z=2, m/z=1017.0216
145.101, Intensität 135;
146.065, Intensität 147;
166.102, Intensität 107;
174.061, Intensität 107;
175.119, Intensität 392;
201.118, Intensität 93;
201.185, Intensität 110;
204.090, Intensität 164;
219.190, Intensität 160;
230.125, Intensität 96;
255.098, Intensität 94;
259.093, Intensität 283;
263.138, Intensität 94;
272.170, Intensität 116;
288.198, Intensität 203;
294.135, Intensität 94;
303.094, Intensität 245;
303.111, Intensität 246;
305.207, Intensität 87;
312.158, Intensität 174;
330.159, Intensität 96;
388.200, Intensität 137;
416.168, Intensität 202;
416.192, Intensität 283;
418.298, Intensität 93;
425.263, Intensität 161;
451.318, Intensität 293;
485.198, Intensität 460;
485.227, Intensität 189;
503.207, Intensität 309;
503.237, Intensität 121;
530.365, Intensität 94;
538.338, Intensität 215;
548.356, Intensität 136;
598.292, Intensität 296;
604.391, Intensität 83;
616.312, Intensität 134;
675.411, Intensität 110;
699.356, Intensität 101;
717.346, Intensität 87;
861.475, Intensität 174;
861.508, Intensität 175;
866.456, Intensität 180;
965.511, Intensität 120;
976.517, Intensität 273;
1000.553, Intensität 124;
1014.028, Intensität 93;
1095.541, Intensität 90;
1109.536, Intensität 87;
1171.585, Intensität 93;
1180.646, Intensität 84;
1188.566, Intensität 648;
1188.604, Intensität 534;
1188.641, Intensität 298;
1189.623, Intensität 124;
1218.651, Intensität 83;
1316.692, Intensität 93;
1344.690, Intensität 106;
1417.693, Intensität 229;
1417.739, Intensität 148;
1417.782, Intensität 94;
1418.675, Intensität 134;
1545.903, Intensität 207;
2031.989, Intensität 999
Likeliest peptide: (+42.01)-MELSITQPDDWHLHLR (confident)
Modifications: acetylation on the N-terminus; Calculated monoisotopic mass: 2031.9836 Da; Error: +22.1 ppm; Intensity explained: 33%; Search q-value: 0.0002; Order not fixed by the main ion series: E2-L3, S4-I5, P8-D9
Peak labels:
175.119 → y(1) +R
288.198 → y(2) +L
425.263 → y(3) +H
538.338 → y(4) +L
675.411 → y(5) +H
861.475 → y(6) +W
976.517 → y(7) +D
1188.604 → y(9) +PD
1417.693 → y(11) +TQ
174.061 → b(1) +(+42.01)-M
416.192 → b(3) +EL
616.312 → b(5) +SI
717.346 → b(6) +T
1171.585 → y(9)-NH3
485.198 → b(4)-H2O
598.292 → b(5)-H2O
146.065 → a(1)

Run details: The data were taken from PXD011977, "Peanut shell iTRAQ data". The analysed material came from Arachis hypogaea. Conditions of this sample: run type: fraction series; material: shell; extract: high-pH reversed-phase peptide fraction; itraq channels: mixed treatment conditions. Proteolysis was carried out with trypsin. The experiment used TripleTOF 5600 as its mass spectrometer.